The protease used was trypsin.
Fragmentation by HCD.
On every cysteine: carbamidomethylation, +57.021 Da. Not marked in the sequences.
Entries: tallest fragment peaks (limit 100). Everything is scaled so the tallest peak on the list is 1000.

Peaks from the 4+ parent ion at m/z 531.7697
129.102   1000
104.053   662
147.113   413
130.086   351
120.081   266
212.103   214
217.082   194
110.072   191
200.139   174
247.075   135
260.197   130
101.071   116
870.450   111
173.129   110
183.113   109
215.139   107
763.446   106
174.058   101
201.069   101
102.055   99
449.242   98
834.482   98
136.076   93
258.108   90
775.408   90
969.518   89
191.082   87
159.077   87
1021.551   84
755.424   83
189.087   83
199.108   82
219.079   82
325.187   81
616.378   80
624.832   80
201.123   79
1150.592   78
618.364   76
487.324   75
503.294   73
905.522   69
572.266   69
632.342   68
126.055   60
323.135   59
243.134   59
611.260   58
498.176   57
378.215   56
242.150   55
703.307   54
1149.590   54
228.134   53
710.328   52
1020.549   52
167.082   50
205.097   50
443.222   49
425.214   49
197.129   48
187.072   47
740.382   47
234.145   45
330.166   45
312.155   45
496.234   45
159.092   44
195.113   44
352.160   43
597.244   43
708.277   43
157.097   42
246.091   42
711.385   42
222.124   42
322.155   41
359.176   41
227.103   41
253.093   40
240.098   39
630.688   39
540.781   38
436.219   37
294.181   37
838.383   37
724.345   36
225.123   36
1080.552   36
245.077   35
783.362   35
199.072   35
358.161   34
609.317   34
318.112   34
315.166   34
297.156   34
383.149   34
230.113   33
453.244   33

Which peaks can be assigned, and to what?
147.113 = y1 +K; 260.197 = y2 +L; 487.324 = y4 +NL; 618.364 = y5 +M; 755.424 = y6 +H; 378.215 = y6²⁺; 870.450 = y7 +D; 969.518 = y8 +V; 711.385 = y12²⁺; 247.075 = b2 +MD; 318.112 = b3 +A; 703.307 = b6 +KQE; 352.160 = b6²⁺; 129.102 = y1-H2O; 130.086 = y1-NH3; 1080.552 = y9-NH3; 540.781 = y9-NH3²⁺; 219.079 = a2; 315.166 = int(DAK); 325.187 = int(PNL); 359.176 = int(MNL); 383.149 = int(HMN); 443.222 = int(DAKQ); 453.244 = int(PNLQ); 496.234 = int(HMNL); 498.176 = int(DHMN); 101.071 = imm. Q; 102.055 = imm. E; 104.053 = imm. M; 110.072 = imm. H

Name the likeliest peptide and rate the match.
- MDAKQEPNLQVDHMNLLK - 0.99

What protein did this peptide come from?
Nucleobindin-1 (Nucb1, Q02819), residues 118 to 135.

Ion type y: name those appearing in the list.
y1, y2, y4, y5, y6, y7, y8 and y12.

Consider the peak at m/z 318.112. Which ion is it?
mz=318.112; ion=b3; description=the first 3 residues (MDA), charge 1+

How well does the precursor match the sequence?
-0.3 ppm, based on a calculated m/z of 531.7699.